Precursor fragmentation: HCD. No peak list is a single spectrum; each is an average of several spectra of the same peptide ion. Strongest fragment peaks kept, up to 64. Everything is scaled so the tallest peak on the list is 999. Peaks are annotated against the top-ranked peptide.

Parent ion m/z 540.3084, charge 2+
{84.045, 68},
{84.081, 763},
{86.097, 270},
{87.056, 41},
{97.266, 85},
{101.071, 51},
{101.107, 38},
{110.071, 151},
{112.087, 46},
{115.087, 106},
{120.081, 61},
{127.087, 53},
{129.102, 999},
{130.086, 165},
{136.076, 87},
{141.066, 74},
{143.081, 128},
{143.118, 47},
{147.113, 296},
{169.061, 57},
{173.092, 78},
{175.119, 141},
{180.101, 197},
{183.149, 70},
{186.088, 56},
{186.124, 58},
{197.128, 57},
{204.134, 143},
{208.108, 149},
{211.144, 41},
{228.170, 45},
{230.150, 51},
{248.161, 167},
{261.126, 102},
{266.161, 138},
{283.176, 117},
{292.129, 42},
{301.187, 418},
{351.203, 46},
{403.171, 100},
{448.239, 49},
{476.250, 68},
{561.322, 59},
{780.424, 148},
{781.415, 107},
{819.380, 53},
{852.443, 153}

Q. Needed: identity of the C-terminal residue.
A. K (lysine).

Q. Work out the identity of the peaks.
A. 84.045 [imm. E-18]; 84.081 [imm. K-17]; 86.097 [imm. L/I]; 101.071 [imm. Q]; 101.107 [a1]; 129.102 [y1-18]; 130.086 [y1-17]; 136.076 [imm. Y]; 147.113 [y1]; 211.144 [b2-17]; 228.170 [b2]; 230.150 [y2-18]; 248.161 [y2]; 448.239 [y4]; 476.250 [int. YQLA]; 561.322 [y5]; 852.443 [y7]

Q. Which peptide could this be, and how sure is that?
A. KVYQLAETK
Confidence: 99%

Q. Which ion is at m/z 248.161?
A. For m/z 248.161, the assignment is y2: the last 2 residues (TK), charge 1+.

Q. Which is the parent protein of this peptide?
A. Uncharacterized protein YaiW (yaiW, P77562), residues 313 to 321.